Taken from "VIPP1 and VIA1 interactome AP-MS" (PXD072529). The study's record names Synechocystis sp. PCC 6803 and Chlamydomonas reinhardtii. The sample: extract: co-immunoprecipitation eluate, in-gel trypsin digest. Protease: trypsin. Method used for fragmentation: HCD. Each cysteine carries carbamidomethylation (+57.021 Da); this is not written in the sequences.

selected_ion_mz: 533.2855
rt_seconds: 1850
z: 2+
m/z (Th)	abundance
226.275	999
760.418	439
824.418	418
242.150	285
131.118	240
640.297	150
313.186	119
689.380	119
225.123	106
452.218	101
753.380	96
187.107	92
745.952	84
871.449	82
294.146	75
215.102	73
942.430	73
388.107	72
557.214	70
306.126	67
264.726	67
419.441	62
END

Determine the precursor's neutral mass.
1064.556 Da, calculated as (m/z − 1.00728) × 2.

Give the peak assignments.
{"y8-CH4SO": 760.42, "y8": 824.42, "b2": 242.15, "y6": 640.30, "b3": 313.19, "y7-CH4SO": 689.38, "b2-NH3": 225.12, "y4": 452.22, "y7": 753.38, "y2": 294.15}

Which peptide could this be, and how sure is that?
1. IQALSTASM[Oxidation]K	0.99

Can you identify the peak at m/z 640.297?
The ion observed at m/z 640.297 is y6. It represents the last 6 residues (STASMK), charge 1+.

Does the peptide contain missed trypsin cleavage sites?
No site was missed.

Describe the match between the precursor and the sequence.
The deviation from the calculated m/z of 533.2841 is +2.7 ppm.